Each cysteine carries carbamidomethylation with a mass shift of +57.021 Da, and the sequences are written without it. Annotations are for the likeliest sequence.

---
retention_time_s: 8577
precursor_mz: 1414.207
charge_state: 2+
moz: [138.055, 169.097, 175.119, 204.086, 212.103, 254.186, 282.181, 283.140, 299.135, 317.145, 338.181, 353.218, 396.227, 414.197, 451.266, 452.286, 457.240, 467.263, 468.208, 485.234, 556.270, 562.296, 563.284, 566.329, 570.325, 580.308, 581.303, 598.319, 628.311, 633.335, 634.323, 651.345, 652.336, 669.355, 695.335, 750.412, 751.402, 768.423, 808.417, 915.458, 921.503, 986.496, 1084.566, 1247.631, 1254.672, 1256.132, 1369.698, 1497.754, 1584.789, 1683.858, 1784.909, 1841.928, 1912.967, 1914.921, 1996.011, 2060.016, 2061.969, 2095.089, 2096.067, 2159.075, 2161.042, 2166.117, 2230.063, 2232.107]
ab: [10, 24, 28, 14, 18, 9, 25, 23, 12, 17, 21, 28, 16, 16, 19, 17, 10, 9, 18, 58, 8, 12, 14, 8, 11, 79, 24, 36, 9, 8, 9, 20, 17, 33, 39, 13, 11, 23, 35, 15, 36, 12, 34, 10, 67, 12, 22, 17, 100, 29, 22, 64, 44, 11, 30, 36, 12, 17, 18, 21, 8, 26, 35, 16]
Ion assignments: 175.119 -> y1; 338.181 -> y2; 451.266 -> y3; 580.308 -> y4; 695.335 -> y5; 808.417 -> y6; 921.503 -> y7; 1084.566 -> y8; 1254.672 -> y10; 1369.698 -> y11; 1497.754 -> y12; 1584.789 -> y13; 1683.858 -> y14; 1784.909 -> y15; 1841.928 -> y16; 1912.967 -> y17; 2159.075 -> y19; 1256.132 -> y23²⁺; 317.145 -> b3; 414.197 -> b4; 485.234 -> b5; 598.319 -> b6; 669.355 -> b7; 768.423 -> b8; 915.458 -> b9; 986.496 -> b10; 562.296 -> y4-H2O; 563.284 -> y4-NH3; 1996.011 -> y18-CH4SO; 2166.117 -> y20-CH4SO; 1247.631 -> y23-NH3²⁺; 299.135 -> b3-H2O; 468.208 -> b5-NH3; 651.345 -> b7-H2O; 750.412 -> b8-H2O; 751.402 -> b8-NH3; 457.240 -> a5; 570.325 -> a6; 169.097 -> int PA; 212.103 -> int NP; 282.181 -> int PAI; 283.140 -> int NPA; 353.218 -> int PAIA; 396.227 -> int NPAI; 452.286 -> int PAIAV
Match: TTNPAIAVM(+15.99)AGTVSQDGLYLLDELYR
Est. probability: 0.99
Also possible: none
Mods: oxidation on M9
Theoretical neutral mass: 2826.4110 Da
Cleavages seen: 22 of 25
Measured neutral mass: 2826.399 Da
Order not fixed by the main ion series: T1-N3, G17-L18

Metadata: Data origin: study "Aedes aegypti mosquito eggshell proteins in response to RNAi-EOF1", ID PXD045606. The sample derives from Aedes aegypti aegypti. The sample: material: eggshell from mature ovarian follicles; extract: 6 M guanidine hydrochloride extraction, gel band; time: 4 days after blood meal. Protease for the digest: trypsin. Spectrometer: Q Exactive Plus.